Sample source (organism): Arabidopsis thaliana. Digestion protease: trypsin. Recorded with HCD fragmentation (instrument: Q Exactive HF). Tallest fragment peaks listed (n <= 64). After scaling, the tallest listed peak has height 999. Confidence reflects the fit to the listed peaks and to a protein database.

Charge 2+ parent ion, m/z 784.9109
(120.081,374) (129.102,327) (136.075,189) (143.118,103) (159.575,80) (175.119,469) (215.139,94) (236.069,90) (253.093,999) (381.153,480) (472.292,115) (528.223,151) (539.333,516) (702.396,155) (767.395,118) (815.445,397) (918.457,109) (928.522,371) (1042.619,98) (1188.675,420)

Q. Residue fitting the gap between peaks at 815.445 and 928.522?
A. Observed 113.077, residue mass 113.084, matched to leucine or isoleucine (L/I).

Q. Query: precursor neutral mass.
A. The calculation (m/z − 1.00728) × 2 returns 1567.807 Da.

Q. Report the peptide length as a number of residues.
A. Residues: 14.

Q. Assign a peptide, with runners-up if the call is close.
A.
- DHQFILGATNPSLR 99%

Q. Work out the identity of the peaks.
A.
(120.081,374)[immonium F] (129.102,327)[none] (136.075,189)[none] (143.118,103)[none] (159.575,80)[none] (175.119,469)[y1] (215.139,94)[none] (236.069,90)[none] (253.093,999)[b2] (381.153,480)[b3] (472.292,115)[y4] (528.223,151)[b4] (539.333,516)[none] (702.396,155)[none] (767.395,118)[none] (815.445,397)[y8] (918.457,109)[none] (928.522,371)[y9] (1042.619,98)[none] (1188.675,420)[y11]

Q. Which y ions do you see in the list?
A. y1, y4, y8, y9 and y11.

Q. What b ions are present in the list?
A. b2, b3 and b4.

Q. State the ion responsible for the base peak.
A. m/z 253.093 corresponds to b2, i.e. the first 2 residues (DH), charge 1+.